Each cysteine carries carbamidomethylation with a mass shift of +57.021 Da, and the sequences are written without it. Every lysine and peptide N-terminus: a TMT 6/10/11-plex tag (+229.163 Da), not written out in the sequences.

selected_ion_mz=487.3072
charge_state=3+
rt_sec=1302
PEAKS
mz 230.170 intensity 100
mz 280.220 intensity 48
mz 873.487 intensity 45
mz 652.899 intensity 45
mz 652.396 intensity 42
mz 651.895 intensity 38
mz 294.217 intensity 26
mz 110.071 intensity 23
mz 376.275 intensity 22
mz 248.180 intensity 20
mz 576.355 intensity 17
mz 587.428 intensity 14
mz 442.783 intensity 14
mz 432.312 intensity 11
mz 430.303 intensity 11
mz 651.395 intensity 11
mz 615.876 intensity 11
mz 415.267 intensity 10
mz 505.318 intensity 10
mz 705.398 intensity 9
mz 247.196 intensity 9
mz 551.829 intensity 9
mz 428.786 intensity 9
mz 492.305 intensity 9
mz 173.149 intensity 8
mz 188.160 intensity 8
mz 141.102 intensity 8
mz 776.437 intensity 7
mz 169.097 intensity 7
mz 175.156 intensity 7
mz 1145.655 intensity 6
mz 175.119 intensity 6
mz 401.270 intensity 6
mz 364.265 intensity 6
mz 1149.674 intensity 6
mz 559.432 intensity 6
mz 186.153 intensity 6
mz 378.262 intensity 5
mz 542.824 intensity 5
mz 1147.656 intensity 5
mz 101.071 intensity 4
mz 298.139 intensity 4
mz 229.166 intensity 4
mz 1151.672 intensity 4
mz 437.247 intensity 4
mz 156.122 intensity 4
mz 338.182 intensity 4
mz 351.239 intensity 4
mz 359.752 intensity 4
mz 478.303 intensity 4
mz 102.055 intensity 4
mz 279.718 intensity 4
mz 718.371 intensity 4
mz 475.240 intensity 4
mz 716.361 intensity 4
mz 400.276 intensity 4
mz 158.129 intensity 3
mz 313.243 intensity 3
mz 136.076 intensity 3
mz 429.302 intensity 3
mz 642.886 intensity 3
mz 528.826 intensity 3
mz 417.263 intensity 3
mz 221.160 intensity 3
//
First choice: KPAEAEK (very high)
Modifications: only the fixed ones
Error: -1.2 ppm
Share of listed intensity explained: 40%
Cleavages seen: 6 of 6
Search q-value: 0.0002
Residues whose order the peaks leave open: none
Annotation: {"immonium E": 102.06, "whole tag": 230.17, "b1 2+": 294.22, "internal-PAE": 298.14, "y1": 376.28, "b3 2+": 378.26, "y6 2+": 437.25, "b4 2+": 442.78, "b5 2+": 478.30, "y2": 505.32, "b6 2+": 542.82, "a1": 559.43, "y3": 576.36, "b1": 587.43, "y4": 705.40, "y5": 776.44, "y6": 873.49}

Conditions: Origin (species): Oreochromis niloticus niloticus. Sample conditions: fraction: 10. Enzymatic digestion was performed using trypsin. These are HCD spectra acquired on Q Exactive.